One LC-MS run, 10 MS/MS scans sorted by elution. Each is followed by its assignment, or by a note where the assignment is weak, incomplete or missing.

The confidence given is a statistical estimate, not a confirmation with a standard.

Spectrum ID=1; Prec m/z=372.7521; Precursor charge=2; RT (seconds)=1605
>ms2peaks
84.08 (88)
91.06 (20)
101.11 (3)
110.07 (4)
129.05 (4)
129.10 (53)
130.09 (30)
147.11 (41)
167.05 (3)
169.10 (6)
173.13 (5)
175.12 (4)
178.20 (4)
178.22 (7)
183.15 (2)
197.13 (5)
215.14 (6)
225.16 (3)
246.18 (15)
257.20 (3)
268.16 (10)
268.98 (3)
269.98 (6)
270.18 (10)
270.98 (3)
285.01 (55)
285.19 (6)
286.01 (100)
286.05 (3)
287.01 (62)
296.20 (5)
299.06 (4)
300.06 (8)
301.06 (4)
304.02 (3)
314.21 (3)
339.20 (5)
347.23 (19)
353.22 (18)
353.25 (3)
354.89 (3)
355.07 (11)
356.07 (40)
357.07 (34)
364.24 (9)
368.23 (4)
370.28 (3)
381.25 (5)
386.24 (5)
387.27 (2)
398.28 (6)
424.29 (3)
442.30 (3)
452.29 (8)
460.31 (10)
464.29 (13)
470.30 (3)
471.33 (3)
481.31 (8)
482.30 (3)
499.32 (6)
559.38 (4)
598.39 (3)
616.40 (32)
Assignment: KGVITVK, probable, 95%
Matched peaks: 84.08 is Imm-K-NH3; 101.11 is a1; 129.10 is y1-H2O; 130.09 is y1-NH3; 147.11 is y1; 169.10 is b2-NH3; 246.18 is y2; 257.20 is a3; 268.16 is b3-NH3; 270.18 is int. GVI; 285.19 is b3; 296.20 is int. VIT-H2O; 314.21 is int. VIT; 347.23 is y3; 364.24 is prec-NH3++; 370.28 is a4; 381.25 is b4-NH3; 398.28 is b4; 442.30 is y4-H2O; 460.31 is y4; 471.33 is a5; 481.31 is b5-H2O; 482.30 is b5-NH3; 499.32 is b5; 559.38 is y5; 598.39 is b6; 616.40 is y6

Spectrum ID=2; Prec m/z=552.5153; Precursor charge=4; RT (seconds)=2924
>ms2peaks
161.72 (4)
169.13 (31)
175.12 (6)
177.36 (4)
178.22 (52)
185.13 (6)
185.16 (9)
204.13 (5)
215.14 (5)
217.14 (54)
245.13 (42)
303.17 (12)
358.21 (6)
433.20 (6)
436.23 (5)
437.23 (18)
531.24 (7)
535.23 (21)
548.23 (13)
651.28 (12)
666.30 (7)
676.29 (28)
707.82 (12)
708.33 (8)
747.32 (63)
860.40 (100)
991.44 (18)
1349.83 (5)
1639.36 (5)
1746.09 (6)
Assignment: unidentified

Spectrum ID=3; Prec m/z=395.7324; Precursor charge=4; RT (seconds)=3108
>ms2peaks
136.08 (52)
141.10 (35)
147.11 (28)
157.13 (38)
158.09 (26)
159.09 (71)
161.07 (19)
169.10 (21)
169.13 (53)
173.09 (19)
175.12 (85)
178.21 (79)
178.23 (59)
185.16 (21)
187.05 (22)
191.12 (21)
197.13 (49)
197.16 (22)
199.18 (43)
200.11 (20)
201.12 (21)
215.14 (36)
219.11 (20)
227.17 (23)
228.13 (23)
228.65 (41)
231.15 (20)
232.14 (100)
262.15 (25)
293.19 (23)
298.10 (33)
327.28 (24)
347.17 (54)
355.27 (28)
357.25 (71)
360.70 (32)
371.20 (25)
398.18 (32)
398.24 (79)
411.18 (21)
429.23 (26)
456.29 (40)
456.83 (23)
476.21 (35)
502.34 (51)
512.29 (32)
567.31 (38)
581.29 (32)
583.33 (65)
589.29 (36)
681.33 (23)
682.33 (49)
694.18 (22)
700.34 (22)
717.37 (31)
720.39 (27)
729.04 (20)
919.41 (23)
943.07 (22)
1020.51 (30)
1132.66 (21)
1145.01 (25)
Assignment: none found

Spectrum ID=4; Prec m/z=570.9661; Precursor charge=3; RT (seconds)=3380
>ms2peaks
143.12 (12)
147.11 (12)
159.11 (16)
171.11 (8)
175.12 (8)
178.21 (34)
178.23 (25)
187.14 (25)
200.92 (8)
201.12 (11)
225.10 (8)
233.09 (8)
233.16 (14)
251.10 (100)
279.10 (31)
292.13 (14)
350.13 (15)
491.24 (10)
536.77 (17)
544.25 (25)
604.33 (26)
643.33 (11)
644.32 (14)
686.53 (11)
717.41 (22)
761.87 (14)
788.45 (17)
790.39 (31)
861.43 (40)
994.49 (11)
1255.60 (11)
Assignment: TLSHPQQMALLDQTK, probable, 90%
Matched peaks: 147.11 is y1; 187.14 is a2; 491.24 is y4; 604.33 is y5; 717.41 is y6; 788.45 is y7

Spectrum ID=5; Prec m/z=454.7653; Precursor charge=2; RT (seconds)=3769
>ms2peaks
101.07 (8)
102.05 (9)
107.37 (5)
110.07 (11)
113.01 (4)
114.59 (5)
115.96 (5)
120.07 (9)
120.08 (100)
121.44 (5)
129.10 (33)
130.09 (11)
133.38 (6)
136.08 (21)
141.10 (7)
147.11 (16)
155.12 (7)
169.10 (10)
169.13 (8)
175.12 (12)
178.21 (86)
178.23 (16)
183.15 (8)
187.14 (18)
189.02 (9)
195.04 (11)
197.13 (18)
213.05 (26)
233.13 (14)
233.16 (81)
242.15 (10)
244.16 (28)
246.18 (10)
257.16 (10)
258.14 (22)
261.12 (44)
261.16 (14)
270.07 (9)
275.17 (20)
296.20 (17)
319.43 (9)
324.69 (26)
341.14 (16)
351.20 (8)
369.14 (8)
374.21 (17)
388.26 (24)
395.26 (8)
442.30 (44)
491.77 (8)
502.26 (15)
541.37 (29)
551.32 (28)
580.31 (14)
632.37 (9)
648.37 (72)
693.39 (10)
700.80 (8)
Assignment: LFPYIQK, probable, 90%
Matched peaks: 101.07 is Imm-Q; 120.08 is Imm-F; 129.10 is y1-H2O; 130.09 is y1-NH3; 136.08 is Imm-Y; 147.11 is y1; 233.16 is a2; 257.16 is y2-H2O; 258.14 is y2-NH3; 261.16 is b2; 275.17 is y2; 324.69 is y5++; 374.21 is int. PYI; 388.26 is y3; 502.26 is int. PYIQ; 551.32 is y4; 648.37 is y5

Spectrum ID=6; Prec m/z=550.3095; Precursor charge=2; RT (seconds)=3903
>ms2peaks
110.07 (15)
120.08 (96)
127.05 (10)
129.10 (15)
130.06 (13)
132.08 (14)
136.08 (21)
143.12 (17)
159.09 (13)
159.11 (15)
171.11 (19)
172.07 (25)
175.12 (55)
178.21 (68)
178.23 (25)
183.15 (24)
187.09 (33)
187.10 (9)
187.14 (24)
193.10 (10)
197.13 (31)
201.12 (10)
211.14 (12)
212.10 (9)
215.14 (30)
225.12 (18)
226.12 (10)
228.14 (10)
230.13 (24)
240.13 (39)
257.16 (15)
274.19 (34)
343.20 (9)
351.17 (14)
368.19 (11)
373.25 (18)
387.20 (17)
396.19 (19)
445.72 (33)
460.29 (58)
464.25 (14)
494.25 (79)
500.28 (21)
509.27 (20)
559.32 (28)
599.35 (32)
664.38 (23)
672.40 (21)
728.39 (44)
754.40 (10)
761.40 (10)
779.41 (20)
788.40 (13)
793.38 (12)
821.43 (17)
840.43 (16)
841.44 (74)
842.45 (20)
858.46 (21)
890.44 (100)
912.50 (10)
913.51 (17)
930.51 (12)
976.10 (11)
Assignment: GLAGEIVGEVR, probable, 85%
Matched peaks: 143.12 is a2; 171.11 is b2; 175.12 is y1; 257.16 is y2-NH3; 274.19 is y2; 559.32 is y5; 672.40 is y6; 841.44 is y8-NH3; 858.46 is y8

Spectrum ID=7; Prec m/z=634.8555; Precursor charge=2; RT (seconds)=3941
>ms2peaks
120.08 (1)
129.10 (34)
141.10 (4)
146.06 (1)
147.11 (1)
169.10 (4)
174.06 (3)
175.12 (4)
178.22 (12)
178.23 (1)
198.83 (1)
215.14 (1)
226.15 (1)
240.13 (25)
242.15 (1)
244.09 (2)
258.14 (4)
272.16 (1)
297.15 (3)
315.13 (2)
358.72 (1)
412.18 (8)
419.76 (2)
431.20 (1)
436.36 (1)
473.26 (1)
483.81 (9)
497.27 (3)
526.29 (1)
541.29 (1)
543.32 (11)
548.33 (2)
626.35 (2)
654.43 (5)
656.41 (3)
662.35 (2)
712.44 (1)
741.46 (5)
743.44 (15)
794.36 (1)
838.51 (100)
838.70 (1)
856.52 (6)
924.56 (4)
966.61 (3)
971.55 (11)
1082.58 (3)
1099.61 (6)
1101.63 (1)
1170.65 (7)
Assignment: unassigned

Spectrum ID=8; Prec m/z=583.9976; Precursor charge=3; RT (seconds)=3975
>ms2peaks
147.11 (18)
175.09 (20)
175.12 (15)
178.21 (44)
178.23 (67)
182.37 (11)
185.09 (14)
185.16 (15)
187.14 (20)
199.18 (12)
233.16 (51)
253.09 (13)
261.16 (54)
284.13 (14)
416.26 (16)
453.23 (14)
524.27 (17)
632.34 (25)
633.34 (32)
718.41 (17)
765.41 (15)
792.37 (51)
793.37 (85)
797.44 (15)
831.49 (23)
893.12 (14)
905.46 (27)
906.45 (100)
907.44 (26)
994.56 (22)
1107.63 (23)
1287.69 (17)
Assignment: no peptide assigned

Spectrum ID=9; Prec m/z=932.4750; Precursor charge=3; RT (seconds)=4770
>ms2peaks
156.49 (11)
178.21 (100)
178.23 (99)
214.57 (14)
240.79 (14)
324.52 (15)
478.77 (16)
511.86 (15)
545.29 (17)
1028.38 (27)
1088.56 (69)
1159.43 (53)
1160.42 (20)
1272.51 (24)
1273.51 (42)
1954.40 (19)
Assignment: no peptide assigned

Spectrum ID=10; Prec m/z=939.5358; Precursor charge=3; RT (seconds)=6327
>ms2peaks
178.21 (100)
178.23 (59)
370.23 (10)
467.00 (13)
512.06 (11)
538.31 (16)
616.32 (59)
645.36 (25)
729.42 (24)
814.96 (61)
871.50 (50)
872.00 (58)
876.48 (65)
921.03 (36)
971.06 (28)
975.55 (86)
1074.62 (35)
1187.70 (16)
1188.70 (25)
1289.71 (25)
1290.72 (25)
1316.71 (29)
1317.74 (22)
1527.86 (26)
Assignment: not identified
Seems to contain ions of: KAQLVVIAHDVDPIELVVFLPALC[Carbamidomethyl]R (3+), giving 616.32 is y5; 876.48 is y7; 975.55 is y8; 1074.62 is y9; 1187.70 is y10; 1289.71 is b12

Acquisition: Material from Homo sapiens was analysed. Recorded for this sample: strain: HEK293T; material: cells; genotype: mysterin RING finger and ATPase mutant (H4014N/K2426A/K2775A) overexpression; extract: K-ε-GG ubiquitin remnant peptide enrichment. Digestion protease: trypsin. Spectra from Orbitrap Fusion Lumos, fragmentation method HCD.